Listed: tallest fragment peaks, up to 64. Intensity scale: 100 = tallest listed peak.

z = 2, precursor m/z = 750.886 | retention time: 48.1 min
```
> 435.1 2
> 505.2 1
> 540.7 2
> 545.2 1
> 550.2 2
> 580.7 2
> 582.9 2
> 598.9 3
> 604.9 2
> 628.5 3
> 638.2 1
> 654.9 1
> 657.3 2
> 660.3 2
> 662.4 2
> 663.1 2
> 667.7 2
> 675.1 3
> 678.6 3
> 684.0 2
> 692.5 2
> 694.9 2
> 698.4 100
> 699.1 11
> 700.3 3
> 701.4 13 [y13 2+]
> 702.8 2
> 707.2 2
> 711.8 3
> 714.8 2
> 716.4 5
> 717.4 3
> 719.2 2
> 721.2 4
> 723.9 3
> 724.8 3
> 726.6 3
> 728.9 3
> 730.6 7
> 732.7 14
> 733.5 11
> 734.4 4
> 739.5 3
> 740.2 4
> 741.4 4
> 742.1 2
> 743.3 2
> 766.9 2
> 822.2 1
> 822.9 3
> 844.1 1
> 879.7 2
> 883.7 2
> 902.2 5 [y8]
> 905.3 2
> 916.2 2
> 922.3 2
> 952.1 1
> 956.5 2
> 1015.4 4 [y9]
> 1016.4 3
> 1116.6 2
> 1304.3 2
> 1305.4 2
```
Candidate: VPSTTLNQDEAVAR
Match probability: 90%
Mods: none | Molecular formula: C62H105N19O24 | Calculated monoisotopic mass: 1499.7580 Da | Order not fixed by the main ion series: P2-T5, N7-R14

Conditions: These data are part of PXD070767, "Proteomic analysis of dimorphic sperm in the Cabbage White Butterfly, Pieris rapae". Sampled organism(s): Pieris rapae rapae. Experimental condition: health: wild-caught adult male. Enzyme used for proteolysis: trypsin. Recorded with CID fragmentation (instrument: Orbitrap Fusion Lumos). Low-resolution MS/MS; allow 0.5 m/z on fragment masses.